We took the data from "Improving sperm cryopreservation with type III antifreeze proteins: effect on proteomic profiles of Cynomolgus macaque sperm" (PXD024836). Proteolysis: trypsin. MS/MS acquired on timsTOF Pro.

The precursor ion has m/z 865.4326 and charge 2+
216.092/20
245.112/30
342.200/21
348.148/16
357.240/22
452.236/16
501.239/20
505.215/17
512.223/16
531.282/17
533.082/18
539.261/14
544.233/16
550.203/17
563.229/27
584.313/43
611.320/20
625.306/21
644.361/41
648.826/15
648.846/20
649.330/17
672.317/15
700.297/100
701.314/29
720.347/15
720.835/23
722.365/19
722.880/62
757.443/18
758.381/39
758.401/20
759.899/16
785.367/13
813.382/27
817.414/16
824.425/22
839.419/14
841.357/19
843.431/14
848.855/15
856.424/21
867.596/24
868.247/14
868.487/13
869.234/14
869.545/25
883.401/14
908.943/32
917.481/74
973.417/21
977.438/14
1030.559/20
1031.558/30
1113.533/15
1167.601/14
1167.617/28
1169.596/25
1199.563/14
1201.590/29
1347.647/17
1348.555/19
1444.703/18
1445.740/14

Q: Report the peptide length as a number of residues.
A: Its length is 14 residues.

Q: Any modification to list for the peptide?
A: Yes. Present: carbamidomethylation on C8.

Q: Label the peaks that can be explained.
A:
y4	531.28
y5	644.36
y6	757.44
y7	917.48
y8	1030.56
y9	1167.62
y9(2+)	584.31
y10(2+)	648.83
y11(2+)	722.37
b2	216.09
b6	700.30
b7	813.38
b8	973.42
b10	1199.56
precursor-18(2+)	856.42
y10(2+) iso1	649.33

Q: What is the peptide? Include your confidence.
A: SQAFEHLC[Carbamidomethyl]LLQEVR
How sure: secure

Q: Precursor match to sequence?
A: The expected m/z is 865.4381, making the error -6.4 ppm.

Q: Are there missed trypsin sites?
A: None present.

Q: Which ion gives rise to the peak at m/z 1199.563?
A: The signal at m/z 1199.563 is annotated b10: the first 10 residues (SQAFEHLCLL), charge 1+.

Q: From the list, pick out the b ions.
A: b2, b6, b7, b8 and b10.